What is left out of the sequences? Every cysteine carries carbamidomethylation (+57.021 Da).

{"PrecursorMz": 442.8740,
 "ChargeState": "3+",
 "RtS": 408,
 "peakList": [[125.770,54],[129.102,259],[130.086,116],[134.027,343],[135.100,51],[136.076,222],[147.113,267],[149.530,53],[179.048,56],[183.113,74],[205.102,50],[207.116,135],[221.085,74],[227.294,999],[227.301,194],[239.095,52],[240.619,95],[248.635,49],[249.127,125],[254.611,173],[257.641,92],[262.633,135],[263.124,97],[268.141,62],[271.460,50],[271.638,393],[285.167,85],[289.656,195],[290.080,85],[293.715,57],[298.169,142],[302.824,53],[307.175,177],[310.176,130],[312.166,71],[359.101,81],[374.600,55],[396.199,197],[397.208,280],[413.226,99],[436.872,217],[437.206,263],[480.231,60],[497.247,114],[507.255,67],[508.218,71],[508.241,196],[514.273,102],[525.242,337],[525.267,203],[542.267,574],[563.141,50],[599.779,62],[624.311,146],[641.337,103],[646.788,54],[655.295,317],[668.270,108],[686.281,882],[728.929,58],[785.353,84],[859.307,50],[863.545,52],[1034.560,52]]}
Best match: QRQEVCQ(deam)SYK
Confidence in the match: very high
Close rivals: none close
Modified residues: deamidation on Q7; Chemical formula: C54H87N17O20S; Mass error: -2.4 ppm; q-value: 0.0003; Protein: Annexin A6 (ANXA6, P08133); Protein's organism: Homo sapiens; Measured neutral mass: 1325.600 Da
Fragment annotation:
* 686.281 = y5+
* 542.267 = b4+
* 271.638 = b4++
* 525.242 = b4-NH3+
* 397.208 = y3+
* 147.113 = y1+
* 437.206 = precursor-H2O+++ 13C
* 129.102 = y1-H2O+
* 136.076 = immonium Y
* 436.872 = precursor-H2O+++
* 396.199 = b3-NH3+
* 508.241 = y4-H2O+
* 624.311 = b5-NH3+
* 262.633 = b4-H2O++
* 207.116 = b3++
* 310.176 = y2+
* 130.086 = y1-NH3+
* 668.270 = y5-H2O+
* 641.337 = b5+
* 514.273 = a4+
* 413.226 = b3+
* 263.124 = b4-NH3++
* 285.167 = b2+
* 290.080 = int(CQ(deam))
* 785.353 = y6+
* 312.166 = b5-H2O++
* 599.779 = y9++
* 268.141 = b2-NH3+

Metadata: Sample: Homo sapiens. Peptides were generated by digestion with trypsin. Spectra were recorded on Orbitrap Exploris 480 using HCD fragmentation.